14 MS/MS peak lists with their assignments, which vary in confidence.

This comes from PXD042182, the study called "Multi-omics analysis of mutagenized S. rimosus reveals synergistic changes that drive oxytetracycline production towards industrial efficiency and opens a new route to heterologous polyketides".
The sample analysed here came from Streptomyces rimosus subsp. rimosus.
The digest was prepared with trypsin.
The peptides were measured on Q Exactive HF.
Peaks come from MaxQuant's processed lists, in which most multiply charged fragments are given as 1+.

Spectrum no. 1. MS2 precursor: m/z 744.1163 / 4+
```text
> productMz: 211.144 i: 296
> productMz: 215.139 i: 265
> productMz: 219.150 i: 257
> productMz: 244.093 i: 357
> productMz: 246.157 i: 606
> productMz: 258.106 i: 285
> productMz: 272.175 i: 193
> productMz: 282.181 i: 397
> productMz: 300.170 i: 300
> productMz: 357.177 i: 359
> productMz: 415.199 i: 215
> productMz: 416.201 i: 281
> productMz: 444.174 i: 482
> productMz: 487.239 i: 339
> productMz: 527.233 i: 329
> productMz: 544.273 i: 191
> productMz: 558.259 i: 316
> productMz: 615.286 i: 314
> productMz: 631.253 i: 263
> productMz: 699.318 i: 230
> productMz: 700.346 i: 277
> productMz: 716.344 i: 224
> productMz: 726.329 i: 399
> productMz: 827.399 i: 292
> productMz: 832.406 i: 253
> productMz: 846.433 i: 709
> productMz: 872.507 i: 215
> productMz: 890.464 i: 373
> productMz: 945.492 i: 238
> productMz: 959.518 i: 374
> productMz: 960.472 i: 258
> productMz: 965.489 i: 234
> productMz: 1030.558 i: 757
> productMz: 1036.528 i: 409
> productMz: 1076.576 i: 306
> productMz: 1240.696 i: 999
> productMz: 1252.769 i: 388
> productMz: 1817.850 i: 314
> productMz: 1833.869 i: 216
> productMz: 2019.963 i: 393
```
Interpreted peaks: 258.106 is b3, 700.346 is y12-H2O(2+), 827.399 is b9, 832.406 is y7, 945.492 is y8
Interpretation: AGELAQGEAVTIGADDGTEEILATM(ox)TQHK selected as M+1
P(correct): 50%
Not ruled out: TSGGNIDVRQTAGPLTAETSGGDINISDAR 15%
Different peptides fit this precursor.
Measured neutral mass: 2972.436 Da (M+1 peak)

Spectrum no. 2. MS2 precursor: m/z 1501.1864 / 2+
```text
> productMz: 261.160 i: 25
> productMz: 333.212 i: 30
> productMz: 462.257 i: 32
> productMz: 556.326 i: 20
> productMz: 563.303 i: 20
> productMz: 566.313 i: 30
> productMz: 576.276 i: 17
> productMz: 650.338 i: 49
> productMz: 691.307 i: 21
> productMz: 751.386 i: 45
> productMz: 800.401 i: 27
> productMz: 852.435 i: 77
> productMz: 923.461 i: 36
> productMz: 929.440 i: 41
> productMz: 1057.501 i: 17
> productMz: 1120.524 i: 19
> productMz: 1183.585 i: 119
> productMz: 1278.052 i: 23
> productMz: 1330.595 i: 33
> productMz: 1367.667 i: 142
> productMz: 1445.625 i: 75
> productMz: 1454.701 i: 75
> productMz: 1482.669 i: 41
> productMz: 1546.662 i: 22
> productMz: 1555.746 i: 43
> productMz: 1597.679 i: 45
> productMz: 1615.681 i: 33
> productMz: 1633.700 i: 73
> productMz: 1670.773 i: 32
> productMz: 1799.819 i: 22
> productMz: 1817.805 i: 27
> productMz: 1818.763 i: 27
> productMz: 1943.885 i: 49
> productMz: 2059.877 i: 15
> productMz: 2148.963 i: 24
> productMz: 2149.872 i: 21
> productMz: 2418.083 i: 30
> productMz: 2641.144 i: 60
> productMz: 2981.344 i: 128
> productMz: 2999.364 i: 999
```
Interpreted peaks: 261.160 is b2, 333.212 is y3, 462.257 is y4, 563.303 is y5, 566.313 is b5-H2O, 650.338 is y6, 751.386 is y7, 800.401 is b7, 852.435 is y8, 923.461 is y9, 929.440 is b8, 1057.501 is b9, 1183.585 is y11, 1330.595 is b12, 1367.667 is y13, 1445.625 is b13, 1454.701 is y14, 1546.662 is b14, 1555.746 is y15, 1615.681 is b15-H2O, 1633.700 is b15, 1670.773 is y16, 1817.805 is b17, 1943.885 is y19, 2059.877 is b19-H2O, 2148.963 is b20, 2641.144 is y25
Interpretation: FIVSHTDEQSADDTSPSPYATTSTESVK selected as M+1
P(correct): 99%
Modified residues: none
Cleavages seen: 17 of 27
Protein: Phosphodiesterase (SRIMR7_09980, A0ABY3YXC0)
Measured neutral mass: 3000.358 Da (M+1 peak)
Order not shown by the fragments: F1-I2, S4-D7, S10-D12, P16-S17, P18-Y19, S26-K28

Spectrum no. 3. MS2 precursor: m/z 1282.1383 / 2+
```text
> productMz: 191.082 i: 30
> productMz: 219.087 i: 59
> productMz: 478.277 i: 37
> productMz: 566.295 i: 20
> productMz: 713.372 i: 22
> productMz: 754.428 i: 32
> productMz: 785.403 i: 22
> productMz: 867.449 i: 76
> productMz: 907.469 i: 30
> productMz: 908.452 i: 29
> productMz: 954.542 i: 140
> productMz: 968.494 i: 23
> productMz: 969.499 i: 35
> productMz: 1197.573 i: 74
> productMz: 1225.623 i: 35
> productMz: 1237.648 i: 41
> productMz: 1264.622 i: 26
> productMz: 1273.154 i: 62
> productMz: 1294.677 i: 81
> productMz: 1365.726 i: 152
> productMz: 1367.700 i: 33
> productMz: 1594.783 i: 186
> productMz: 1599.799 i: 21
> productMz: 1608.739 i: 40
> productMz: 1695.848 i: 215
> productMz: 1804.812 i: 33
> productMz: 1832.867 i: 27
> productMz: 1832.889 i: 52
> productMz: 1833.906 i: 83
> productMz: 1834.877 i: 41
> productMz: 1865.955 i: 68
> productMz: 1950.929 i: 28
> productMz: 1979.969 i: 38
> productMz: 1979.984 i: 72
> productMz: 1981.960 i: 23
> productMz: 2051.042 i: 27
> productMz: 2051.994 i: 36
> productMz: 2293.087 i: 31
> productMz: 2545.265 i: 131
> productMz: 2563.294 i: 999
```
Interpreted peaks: 478.277 is y4, 566.295 is b7-NH3, 713.372 is b8-NH3, 754.428 is y6, 867.449 is b9, 908.452 is y18-NH3(2+), 954.542 is y8, 968.494 is b10, 969.499 is b10 isotope, 1197.573 is b13, 1237.648 is y11, 1294.677 is y12, 1365.726 is y13, 1594.783 is y16, 1608.739 is b18, 1695.848 is y17, 1832.889 is y18, 1833.906 is y18 isotope, 1979.969 is y19, 2293.087 is y23
Interpretation: IGVGNAAFHTGGDAGPADTVYLGVFR selected as M+1
P(correct): 90%
Modified residues: none
Cleavages seen: 11 of 25
Protein: Beta-monoglucosyldiacylglycerol synthase (SRIMR7_24995, A0ABY3Z559)
Measured neutral mass: 2562.262 Da (M+1 peak)
Order not shown by the fragments: I1-V3, G4-A7, G11-D13, P16-D18, T19-V20, Y21-L22, G23-R26

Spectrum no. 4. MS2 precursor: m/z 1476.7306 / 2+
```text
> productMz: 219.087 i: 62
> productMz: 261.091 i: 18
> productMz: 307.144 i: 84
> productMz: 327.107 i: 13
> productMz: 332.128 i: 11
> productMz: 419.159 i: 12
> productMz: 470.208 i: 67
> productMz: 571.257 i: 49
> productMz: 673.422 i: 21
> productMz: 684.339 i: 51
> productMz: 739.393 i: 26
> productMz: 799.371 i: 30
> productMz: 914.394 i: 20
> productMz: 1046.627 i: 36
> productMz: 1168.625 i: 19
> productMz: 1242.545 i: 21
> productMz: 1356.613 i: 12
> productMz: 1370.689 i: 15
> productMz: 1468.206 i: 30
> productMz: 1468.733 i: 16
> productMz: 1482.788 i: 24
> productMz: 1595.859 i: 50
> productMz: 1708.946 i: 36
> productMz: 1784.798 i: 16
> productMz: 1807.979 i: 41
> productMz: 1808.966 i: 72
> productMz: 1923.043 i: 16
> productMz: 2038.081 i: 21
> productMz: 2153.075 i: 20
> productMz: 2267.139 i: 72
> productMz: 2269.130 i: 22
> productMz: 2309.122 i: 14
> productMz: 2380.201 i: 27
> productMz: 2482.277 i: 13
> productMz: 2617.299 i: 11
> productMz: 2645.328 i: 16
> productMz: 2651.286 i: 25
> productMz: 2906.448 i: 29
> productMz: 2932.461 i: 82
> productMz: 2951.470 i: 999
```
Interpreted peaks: 307.144 is y2, 470.208 is y3, 571.257 is y4, 684.339 is y5, 799.371 is y6, 914.394 is y7, 1356.613 is y11, 1482.788 is b14, 1595.859 is b15, 1708.946 is b16, 1923.043 is b18, 2038.081 is b19, 2153.075 is b20, 2309.122 is y20, 2482.277 is b23, 2645.328 is b24, 2951.470 is precursor
Interpretation: TVVTELTGADRPELILVN(deam)DDDLTYC(cam)K selected as M+1
P(correct): 90%
Modified residues: deamidation on N18 and carbamidomethylation on C25
Cleavages seen: 11 of 25
Protein: Aminopeptidase N (pepN6, A0ABY3Z650)
Measured neutral mass: 2951.447 Da (M+1 peak)
Order not shown by the fragments: T1-L6, T7-L14, V17-N18, C25-K26

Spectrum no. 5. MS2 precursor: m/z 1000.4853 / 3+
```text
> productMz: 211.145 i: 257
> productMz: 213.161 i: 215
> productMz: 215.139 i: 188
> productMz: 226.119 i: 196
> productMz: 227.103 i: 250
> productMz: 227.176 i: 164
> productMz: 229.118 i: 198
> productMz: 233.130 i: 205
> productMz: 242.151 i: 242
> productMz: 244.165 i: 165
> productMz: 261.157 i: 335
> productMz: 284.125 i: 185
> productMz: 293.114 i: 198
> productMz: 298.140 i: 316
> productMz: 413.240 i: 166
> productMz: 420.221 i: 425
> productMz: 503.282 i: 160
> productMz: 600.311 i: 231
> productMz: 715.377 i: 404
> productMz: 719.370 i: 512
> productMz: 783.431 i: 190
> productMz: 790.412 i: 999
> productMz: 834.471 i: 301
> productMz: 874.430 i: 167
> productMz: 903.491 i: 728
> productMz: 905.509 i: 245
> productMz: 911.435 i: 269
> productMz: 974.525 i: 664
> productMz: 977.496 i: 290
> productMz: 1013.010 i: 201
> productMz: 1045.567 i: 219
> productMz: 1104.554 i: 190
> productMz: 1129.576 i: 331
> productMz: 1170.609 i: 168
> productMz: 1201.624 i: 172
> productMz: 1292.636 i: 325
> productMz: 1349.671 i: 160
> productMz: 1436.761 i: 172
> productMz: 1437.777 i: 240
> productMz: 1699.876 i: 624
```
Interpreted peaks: 420.221 is y4, 719.370 is y7, 790.412 is y8, 903.491 is y9, 911.435 is b16(2+), 974.525 is y10, 1045.567 is y11
Interpretation: IKENIDVFGFELDDADMAAIAALDSGTR selected as M+2
P(correct): 85%
Not ruled out: IKEN(deam)IDVFGFELDDADMAAIAALDSGTR selected as M+1 5%
Either deamidation, or the instrument picked a heavier isotope.
Modified residues: none
Cleavages seen: 7 of 27
Protein: Oxidoreductase (SRIMR7_06820, A0ABY3YW23)
Measured neutral mass: 2998.434 Da (M+2 peak)
Order not shown by the fragments: I1-D16, A22-D24, S25-R28

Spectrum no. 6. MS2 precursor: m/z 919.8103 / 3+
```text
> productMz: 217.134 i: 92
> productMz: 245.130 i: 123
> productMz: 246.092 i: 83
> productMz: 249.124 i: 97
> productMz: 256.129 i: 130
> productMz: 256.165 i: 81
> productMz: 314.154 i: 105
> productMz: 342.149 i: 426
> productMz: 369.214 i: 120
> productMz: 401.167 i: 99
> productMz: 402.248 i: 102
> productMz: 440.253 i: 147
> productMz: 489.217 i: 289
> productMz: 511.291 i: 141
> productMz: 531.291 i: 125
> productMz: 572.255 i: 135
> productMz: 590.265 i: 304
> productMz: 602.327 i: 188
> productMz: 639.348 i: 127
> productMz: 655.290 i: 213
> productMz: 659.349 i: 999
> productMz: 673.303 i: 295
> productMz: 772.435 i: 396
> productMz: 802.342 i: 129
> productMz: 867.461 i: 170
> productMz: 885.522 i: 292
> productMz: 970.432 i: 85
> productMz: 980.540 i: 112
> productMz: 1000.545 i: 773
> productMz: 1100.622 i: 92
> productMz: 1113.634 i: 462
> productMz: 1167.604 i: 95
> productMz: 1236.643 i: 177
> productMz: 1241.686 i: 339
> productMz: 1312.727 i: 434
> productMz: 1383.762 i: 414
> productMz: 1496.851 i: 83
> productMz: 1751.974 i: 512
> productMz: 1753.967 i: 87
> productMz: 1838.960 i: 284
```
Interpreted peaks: 249.124 is int(FT), 256.129 is int(PSA), 256.165 is int(ALA), 314.154 is a3, 342.149 is b3, 369.214 is int(PSAL), 402.248 is y3, 440.253 is int(PSALA), 489.217 is b4, 511.291 is int(PSALAA), 531.291 is y4, 572.255 is b5-H2O, 590.265 is b5, 602.327 is y5, 659.349 is y6, 673.303 is b6-H2O, 772.435 is y7, 802.342 is b7-H2O, 885.522 is y8, 1000.545 is y9, 1113.634 is y10, 1241.686 is y11, 1312.727 is y12, 1383.762 is y13, 1496.851 is y14, 1751.974 is y17
Interpretation: C(pyrocam)VVFTTESVPSALAAQIDLLGAEQVR
P(correct): 70%
Measured neutral mass: 2756.409 Da

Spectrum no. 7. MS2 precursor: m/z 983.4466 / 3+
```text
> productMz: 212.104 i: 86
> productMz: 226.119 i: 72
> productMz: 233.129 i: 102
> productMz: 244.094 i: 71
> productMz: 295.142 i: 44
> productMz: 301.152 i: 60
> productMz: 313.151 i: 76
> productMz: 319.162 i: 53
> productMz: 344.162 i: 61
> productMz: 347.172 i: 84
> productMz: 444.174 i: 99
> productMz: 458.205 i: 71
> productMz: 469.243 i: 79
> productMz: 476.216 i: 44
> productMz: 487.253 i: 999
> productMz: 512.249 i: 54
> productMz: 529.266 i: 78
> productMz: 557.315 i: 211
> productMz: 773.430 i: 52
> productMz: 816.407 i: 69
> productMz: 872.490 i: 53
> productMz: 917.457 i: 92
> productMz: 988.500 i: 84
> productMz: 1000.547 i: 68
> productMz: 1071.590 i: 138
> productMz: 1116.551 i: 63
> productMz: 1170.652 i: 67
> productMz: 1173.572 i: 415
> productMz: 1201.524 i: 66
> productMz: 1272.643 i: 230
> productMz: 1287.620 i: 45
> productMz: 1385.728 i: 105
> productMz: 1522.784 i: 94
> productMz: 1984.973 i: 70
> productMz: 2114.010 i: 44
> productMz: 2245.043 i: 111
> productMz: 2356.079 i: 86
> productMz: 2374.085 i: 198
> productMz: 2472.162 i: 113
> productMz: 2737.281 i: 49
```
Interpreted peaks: 212.104 is b3, 301.152 is int(QAT), 458.205 is b5-H2O, 476.216 is b5, 557.315 is y5, 816.407 is y7, 917.457 is y8, 988.500 is y9, 1116.551 is y10, 1173.572 is y11, 1272.643 is y12, 1287.620 is y23(2+), 1385.728 is y13, 1522.784 is y14, 1984.973 is y18, 2114.010 is y19, 2245.043 is y20, 2356.079 is y21-H2O, 2374.085 is y21, 2737.281 is y24
Interpretation: GGPYTVEMEFDAEHLVGQATC(cam)VPGVER
P(correct): 90%
Modified residues: carbamidomethylation on C21
Cleavages seen: 16 of 26
Protein: D-aminopeptidase (dppA1, A0ABY3YVA2)
Measured neutral mass: 2947.318 Da
Order not shown by the fragments: G1-P3, F10-E13, C21-V22, P23-R27

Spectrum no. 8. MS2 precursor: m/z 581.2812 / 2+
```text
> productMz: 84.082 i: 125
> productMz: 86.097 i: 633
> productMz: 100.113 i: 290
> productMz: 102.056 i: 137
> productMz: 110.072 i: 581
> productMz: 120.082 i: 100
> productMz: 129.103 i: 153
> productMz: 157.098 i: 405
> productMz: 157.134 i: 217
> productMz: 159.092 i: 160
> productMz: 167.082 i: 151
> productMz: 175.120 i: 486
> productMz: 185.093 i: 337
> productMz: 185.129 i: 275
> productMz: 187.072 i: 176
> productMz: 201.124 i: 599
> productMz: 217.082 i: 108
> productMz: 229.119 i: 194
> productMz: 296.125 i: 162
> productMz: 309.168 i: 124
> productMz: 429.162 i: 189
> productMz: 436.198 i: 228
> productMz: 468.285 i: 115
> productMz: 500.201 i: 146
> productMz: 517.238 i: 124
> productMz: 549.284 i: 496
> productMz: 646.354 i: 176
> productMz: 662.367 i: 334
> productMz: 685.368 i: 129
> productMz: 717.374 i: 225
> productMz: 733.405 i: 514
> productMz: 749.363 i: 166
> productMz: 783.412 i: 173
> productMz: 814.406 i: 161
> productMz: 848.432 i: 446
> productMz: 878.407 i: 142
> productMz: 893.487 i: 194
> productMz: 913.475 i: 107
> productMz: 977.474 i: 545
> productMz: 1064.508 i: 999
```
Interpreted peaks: 86.097 is Imm-L/I, 102.056 is Imm-E, 157.098 is a2, 157.134 is int(AI-CO), 167.082 is b2-H2O, 175.120 is y1, 185.093 is b2, 185.129 is int(AI), 187.072 is int(DA), 217.082 is int(SE), 296.125 is b3-H2O, 429.162 is b4, 436.198 is y3, 500.201 is b5, 549.284 is y4, 662.367 is y5, 733.405 is y6, 848.432 is y7, 977.474 is y8, 1064.508 is y9
Interpretation: PSEDAILTC(cam)R
P(correct): 99%
Modified residues: carbamidomethylation on C9
Cleavages seen: 8 of 9
Protein: Polyribonucleotide nucleotidyltransferase (pnp, A0ABY3YWZ8)
Measured neutral mass: 1160.548 Da
Order not shown by the fragments: T8-C9

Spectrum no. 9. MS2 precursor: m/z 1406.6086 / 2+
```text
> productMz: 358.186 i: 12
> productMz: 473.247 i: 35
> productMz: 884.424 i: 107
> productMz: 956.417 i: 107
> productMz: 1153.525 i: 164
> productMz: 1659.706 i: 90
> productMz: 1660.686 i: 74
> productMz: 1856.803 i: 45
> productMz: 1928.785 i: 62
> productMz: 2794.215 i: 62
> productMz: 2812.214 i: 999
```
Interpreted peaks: 358.186 is b4, 473.247 is y5, 884.424 is y10, 956.417 is b12, 1153.525 is y13, 1659.706 is b21, 1856.803 is y22, 1928.785 is b24, 2812.214 is precursor
Interpretation: GGSRPGGSGGAN(deam)GTGGTGGTDGPDAGGPEGPSGR
P(correct): 60%
Measured neutral mass: 2811.203 Da

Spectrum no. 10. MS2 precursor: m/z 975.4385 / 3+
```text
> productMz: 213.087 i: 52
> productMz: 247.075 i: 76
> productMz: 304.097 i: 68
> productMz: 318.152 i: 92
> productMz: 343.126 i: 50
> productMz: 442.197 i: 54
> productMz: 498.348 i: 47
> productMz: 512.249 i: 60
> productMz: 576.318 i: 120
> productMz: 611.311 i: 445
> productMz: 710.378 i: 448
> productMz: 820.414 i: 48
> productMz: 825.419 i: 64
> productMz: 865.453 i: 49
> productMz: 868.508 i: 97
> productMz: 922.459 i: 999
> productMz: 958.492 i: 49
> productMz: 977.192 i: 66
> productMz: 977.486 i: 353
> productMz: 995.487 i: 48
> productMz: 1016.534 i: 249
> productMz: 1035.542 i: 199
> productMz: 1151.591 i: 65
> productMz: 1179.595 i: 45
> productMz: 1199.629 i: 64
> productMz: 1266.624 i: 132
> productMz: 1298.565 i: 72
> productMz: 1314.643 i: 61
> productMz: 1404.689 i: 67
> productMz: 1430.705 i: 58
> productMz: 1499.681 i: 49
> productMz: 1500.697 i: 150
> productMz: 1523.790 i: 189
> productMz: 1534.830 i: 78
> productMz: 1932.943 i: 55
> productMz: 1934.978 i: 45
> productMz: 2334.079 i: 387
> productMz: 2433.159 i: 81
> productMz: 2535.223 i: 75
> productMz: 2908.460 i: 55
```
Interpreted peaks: 213.087 is int(PD), 247.075 is b2, 304.097 is b3, 611.311 is y5, 710.378 is y6, 922.459 is y8, 1035.542 is y9
Interpretation: MDGSTVGFTNNDGKGEYDIPDVPHAMR selected as M+1
P(correct): 85%
Modified residues: none
Cleavages seen: 6 of 26
Protein: L,D-transpeptidase LppS (lppS5, A0ABY3YZW5)
Measured neutral mass: 2923.294 Da (M+1 peak)
Order not shown by the fragments: M1-D2, S4-D18, P20-D21, P23-R27

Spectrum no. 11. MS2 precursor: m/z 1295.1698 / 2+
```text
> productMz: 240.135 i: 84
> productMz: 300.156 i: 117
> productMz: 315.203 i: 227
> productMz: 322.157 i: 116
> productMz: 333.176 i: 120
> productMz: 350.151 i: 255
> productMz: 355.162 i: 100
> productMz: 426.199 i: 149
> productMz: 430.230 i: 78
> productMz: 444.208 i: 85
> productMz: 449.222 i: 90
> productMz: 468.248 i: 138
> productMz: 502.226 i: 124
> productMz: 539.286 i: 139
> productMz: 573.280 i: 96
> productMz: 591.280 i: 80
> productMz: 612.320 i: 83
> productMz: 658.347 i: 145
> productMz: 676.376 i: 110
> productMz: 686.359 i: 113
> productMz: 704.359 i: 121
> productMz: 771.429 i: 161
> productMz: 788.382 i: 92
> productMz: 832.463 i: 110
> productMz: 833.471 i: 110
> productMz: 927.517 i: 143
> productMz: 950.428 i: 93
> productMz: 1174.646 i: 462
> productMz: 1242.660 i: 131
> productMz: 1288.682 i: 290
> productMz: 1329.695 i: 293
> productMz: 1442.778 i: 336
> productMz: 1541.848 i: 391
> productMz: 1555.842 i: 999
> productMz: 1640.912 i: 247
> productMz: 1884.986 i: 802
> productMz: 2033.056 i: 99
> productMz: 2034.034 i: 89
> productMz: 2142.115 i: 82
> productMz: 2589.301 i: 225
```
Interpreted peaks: 300.156 is b3, 333.176 is y3, 539.286 is b6-H2O, 658.347 is y6-H2O, 676.376 is y6, 686.359 is b7-H2O, 704.359 is b7, 832.463 is y8, 833.471 is y8 isotope, 927.517 is y9-H2O, 1288.682 is y12, 1555.842 is y15, 1884.986 is y18
Interpretation: IADASVFPTMPAVN(deam)PMIGVLMVGEK selected as M+1
P(correct): 80%
Measured neutral mass: 2588.325 Da (M+1 peak)

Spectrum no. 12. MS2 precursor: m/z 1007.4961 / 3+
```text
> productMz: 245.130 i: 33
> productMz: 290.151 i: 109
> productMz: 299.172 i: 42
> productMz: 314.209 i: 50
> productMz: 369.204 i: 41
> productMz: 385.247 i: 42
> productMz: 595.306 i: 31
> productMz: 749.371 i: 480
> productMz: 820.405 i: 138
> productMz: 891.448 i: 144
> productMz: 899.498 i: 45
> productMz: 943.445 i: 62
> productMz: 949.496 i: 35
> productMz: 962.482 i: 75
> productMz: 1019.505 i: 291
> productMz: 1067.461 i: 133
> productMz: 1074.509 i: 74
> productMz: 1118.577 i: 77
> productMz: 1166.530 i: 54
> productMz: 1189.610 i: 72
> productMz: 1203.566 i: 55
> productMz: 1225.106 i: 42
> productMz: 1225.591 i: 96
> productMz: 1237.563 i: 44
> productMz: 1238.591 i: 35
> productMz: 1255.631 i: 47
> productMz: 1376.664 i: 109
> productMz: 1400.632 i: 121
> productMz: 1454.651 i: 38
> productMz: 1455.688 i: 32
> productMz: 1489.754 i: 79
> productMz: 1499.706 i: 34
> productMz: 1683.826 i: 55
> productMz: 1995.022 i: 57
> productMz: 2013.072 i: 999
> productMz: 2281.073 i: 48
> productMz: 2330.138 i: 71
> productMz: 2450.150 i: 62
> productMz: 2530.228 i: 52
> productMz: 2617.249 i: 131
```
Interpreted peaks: 290.151 is b3, 299.172 is int(AVGA), 369.204 is y3, 595.306 is y5, 749.371 is y7, 820.405 is y8, 891.448 is y9, 962.482 is y10, 1019.505 is y11, 1118.577 is y12, 1189.610 is y13, 1400.632 is b14, 1489.754 is y16-NH3, 1683.826 is b17, 2330.138 is y24, 2530.228 is y26, 2617.249 is y27
Interpretation: AAFLSAEGTANDHDLGLFAVGAAAPGPEHGR selected as M+1
P(correct): 99%
Modified residues: none
Cleavages seen: 15 of 30
Protein: Catechol-2,3-dioxygenase (catE, A0ABY3Z6Y3)
Measured neutral mass: 3019.466 Da (M+1 peak)
Order not shown by the fragments: A1-F3, A6-E7, G8-D14, L15-L17, P25-G26, P27-E28, H29-R31

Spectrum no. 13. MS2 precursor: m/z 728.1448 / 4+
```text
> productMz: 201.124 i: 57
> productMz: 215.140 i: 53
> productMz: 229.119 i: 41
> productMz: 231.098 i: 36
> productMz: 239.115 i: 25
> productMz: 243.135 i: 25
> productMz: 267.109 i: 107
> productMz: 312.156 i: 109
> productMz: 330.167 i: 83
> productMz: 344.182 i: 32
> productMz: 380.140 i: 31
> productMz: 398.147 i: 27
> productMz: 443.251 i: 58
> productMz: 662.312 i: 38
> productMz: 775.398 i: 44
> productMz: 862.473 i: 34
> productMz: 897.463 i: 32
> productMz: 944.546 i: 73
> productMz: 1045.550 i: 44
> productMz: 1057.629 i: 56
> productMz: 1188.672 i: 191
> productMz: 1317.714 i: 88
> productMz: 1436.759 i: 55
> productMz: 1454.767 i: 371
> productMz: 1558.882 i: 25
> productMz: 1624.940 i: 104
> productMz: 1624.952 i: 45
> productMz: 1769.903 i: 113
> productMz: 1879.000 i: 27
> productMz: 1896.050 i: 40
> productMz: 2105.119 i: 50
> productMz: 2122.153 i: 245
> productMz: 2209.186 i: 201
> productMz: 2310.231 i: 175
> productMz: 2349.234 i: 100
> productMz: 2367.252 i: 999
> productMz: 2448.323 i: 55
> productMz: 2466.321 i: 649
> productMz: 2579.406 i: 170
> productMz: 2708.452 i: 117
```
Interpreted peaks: 201.124 is b2, 215.140 is int(TL), 231.098 is int(TE), 243.135 is int(EI), 312.156 is b3-H2O, 330.167 is b3, 344.182 is int(TEI), 443.251 is b4, 1624.940 is y15, 1896.050 is y18, 2105.119 is y20-NH3, 2122.153 is y20, 2209.186 is y21, 2310.231 is y22, 2349.234 is y23-H2O, 2367.252 is y23, 2448.323 is y24-H2O, 2466.321 is y24, 2579.406 is y25, 2708.452 is y26
Interpretation: VTEIVGTSPEGVDAAIRNGVQRAAQTLR selected as M+1
P(correct): 90%
Modified residues: none
Cleavages seen: 9 of 27
Protein: Dodecin family protein (SRIMR7_05210, A0ABY3YV47)
Measured neutral mass: 2908.550 Da (M+1 peak)
Order not shown by the fragments: V1-T2, P9-E10, G11-D13, A14-R28

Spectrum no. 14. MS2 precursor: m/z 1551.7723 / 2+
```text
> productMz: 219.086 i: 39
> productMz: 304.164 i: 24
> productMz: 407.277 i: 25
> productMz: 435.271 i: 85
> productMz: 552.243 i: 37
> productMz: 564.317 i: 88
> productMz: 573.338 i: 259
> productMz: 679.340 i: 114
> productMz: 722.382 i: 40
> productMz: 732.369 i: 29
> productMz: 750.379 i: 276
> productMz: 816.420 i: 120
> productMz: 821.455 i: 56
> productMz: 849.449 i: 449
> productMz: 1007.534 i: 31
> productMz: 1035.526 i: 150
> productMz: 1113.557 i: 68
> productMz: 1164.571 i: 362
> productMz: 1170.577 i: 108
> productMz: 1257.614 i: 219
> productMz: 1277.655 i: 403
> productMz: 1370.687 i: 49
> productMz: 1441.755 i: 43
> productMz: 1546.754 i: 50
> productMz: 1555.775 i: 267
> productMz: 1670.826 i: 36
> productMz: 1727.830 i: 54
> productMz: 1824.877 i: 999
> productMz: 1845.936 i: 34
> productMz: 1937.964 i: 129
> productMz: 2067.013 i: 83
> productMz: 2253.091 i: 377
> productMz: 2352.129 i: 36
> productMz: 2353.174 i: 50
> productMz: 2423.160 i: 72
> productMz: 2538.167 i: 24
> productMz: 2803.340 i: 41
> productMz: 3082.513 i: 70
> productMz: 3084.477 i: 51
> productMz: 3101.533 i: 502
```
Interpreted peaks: 304.164 is y2, 407.277 is a4, 435.271 is b4, 564.317 is b5, 573.338 is y5, 679.340 is b6, 722.382 is a7, 732.369 is b7-H2O, 750.379 is b7, 816.420 is y8, 821.455 is a8, 849.449 is b8, 1007.534 is a9, 1035.526 is b9, 1113.557 is y11, 1164.571 is b10, 1170.577 is y12, 1257.614 is y13, 1277.655 is b11, 1370.687 is y14, 1441.755 is y15, 1546.754 is b14, 1555.775 is y16, 1670.826 is y17, 1727.830 is y18, 1824.877 is y19, 1937.964 is y20, 2067.013 is y21, 2253.091 is y22, 2352.129 is y23, 2423.160 is y24, 3101.533 is precursor
Interpretation: ALLHEDAVWELPGDNAISGPAEGADAVVER selected as M+1
P(correct): 99%
Modified residues: none
Cleavages seen: 19 of 29
Protein: RNA polymerase factor sigma-70 (SRIMR7_35105, A0ABY3ZD29)
Measured neutral mass: 3101.530 Da (M+1 peak)
Order not shown by the fragments: A1-H4, P20-E22, G23-D25, A26-V28, E29-R30